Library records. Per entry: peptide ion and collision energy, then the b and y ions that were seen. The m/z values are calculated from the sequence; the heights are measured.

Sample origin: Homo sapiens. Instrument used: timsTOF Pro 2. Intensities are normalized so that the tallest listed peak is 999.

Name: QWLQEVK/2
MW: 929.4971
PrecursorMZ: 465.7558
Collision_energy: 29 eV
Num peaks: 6
315.15 500 b2
375.22 971 y3
428.23 666 b3
503.28 638 y4
616.37 999 y5
802.45 291 y6

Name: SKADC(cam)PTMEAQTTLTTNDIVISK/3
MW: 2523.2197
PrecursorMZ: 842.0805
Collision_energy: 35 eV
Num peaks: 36
216.13 112 b2
234.14 102 y2
287.17 591 b3
330.14 112 b6++
347.23 907 y3
380.67 398 b7++
402.20 367 b4
446.30 265 y4
546.23 102 b10++
552.32 275 y10++
562.23 235 b5
602.84 214 y11++
610.26 428 b11++
653.37 306 y12++
660.78 520 b12++
674.41 377 y6
711.31 510 b13++
717.40 999 y13++
788.45 224 y7
818.37 612 b15++
868.90 683 b16++
889.50 245 y8
891.37 214 b8
983.43 112 b18++
990.55 836 y9
1020.41 449 b9
1089.51 112 b20++
1091.45 102 b10
1103.63 398 y10
1146.05 438 b21++
1204.68 591 y11
1219.51 316 b11
1305.73 224 y12
1320.56 235 b12
1421.60 224 b13
1504.82 357 y14

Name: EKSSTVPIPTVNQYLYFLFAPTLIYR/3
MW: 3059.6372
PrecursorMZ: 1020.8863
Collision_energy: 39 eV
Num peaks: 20
451.27 282 y3
533.26 384 b5
564.35 640 y4
632.32 256 b6
762.45 512 y6
772.90 999 b14++
833.49 461 y7
910.98 295 b16++
980.56 307 y8
984.51 320 b17++
1041.05 307 b18++
1093.64 218 y9
1110.10 141 y18++
1114.59 179 b19++
1150.10 807 b20++
1215.17 295 y20++
1240.71 256 y10
1516.86 461 y12
1657.88 128 b15
1679.92 166 y13

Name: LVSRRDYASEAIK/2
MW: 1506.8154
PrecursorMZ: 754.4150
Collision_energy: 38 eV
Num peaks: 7
260.20 897 y2
300.19 204 b3
331.23 224 y3
456.29 530 b4
460.28 673 y4
1052.54 999 y9
1208.64 469 y10

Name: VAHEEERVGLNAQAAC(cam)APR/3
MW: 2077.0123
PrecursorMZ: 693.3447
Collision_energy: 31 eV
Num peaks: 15
426.20 660 b7++
479.73 762 y9++
503.24 999 y4
574.28 440 y5
617.81 406 b11++
645.31 186 y6
653.33 796 b12++
692.37 220 y13++
695.30 390 b6
717.36 965 b13++
756.89 982 y14++
844.41 372 y8
958.45 728 y9
989.98 508 y18++
1234.62 847 b11

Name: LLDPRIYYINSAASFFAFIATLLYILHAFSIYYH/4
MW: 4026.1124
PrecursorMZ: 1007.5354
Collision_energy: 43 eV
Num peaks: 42
227.18 611 b2
319.14 611 y2
436.26 266 b7++
482.20 244 y3
517.79 621 b8++
574.33 366 b9++
595.29 621 y4
631.35 122 b10++
674.87 599 b11++
682.32 322 y5
710.39 511 b12++
745.90 511 b13++
789.42 311 b14++
826.95 500 y13++
829.39 355 y6
877.47 999 y14++
900.43 400 y7
912.99 455 y15++
936.49 255 b16++
969.53 633 y16++
972.01 233 b17++
1034.57 777 b8
1037.48 411 y8
1043.06 444 y17++
1078.58 888 y18++
1102.08 278 b19++
1137.60 322 b20++
1147.65 477 b9
1150.57 244 y9
1152.12 522 y19++
1225.65 533 y20++
1244.67 255 b22++
1261.69 266 b10
1263.65 233 y10
1269.17 444 y21++
1304.69 533 y22++
1348.73 122 b11
1383.72 111 y24++
1419.76 278 b12
1426.72 266 y11
1490.80 244 b13
1539.80 111 y12

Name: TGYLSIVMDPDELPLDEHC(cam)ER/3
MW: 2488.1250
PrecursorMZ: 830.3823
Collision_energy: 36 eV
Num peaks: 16
322.14 414 b3
479.71 799 y7++
528.23 328 y8++
601.25 342 y4
635.34 685 b6
755.34 728 y12++
812.85 999 y13++
865.45 143 b8
878.37 728 y14++
958.40 300 y7
984.45 342 y16++
1027.96 300 y17++
1055.46 728 y8
1168.54 585 y9
1192.56 143 b11
1297.58 157 y10

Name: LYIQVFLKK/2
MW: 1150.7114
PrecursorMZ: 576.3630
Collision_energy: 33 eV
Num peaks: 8
275.21 301 y2
277.15 999 b2
518.30 547 b4
535.36 999 y4
634.43 780 y5
762.49 164 y6
875.57 602 y7
1038.63 643 y8

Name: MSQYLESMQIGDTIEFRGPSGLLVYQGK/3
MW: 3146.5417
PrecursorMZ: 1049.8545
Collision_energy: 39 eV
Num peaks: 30
347.14 919 b3
495.26 586 y4
510.20 941 b4
594.32 586 y5
623.29 999 b5
637.86 861 y12++
752.33 632 b6
775.92 436 y14++
832.46 344 y15++
839.36 379 b7
882.99 138 y16++
940.50 287 y17++
969.01 368 y18++
970.40 781 b8
1015.47 333 b17++
1025.55 299 y19++
1089.58 746 y20++
1092.51 781 b19++
1098.46 276 b9
1118.62 115 y11
1155.10 781 y21++
1198.62 689 y22++
1211.54 241 b10
1263.14 941 y23++
1268.56 425 b11
1319.68 678 y24++
1383.59 241 b12
1401.21 241 y25++
1508.76 276 y27++
1597.72 276 b14

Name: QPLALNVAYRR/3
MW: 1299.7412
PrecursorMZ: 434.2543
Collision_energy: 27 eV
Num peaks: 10
332.70 281 y5++
446.26 999 y7++
481.78 864 y8++
538.32 438 y9++
565.32 168 y4
586.85 471 y10++
664.39 449 y5
778.43 270 y6
891.52 618 y7
962.55 112 y8

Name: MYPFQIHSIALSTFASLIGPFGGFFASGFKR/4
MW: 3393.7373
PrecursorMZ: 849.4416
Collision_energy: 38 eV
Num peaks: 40
295.11 206 b2
303.21 245 y2
333.19 470 y6++
480.26 284 y8++
507.30 304 y4
537.28 264 y10++
559.28 98 b9++
594.34 558 y5
594.80 705 b10++
610.81 901 y11++
651.34 362 b11++
659.34 842 y12++
665.37 529 y6
687.85 999 y13++
694.86 196 b12++
744.39 774 y14++
745.38 215 b13++
780.37 401 b6
812.44 196 y7
844.45 108 y16++
879.97 196 y17++
897.95 294 b16++
953.50 588 y18++
954.49 98 b17++
959.51 372 y8
1004.03 264 y19++
1004.47 225 b8
1016.53 98 y9
1047.54 206 y20++
1073.55 98 y10
1117.55 206 b9
1139.60 401 y22++
1188.59 108 b10
1220.62 98 y11
1301.67 627 b11
1317.67 353 y12
1374.70 215 y13
1388.70 108 b12
1487.78 206 y14
1489.75 108 b13

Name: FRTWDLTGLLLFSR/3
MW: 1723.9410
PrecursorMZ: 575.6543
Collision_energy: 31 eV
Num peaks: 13
262.15 324 y2
405.22 130 b3
409.22 324 y3
489.25 441 b8++
522.30 895 y4
635.39 999 y5
706.33 532 b5
748.47 779 y6
805.49 584 y7
819.41 402 b6
906.54 311 y8
977.48 272 b8
1090.57 311 b9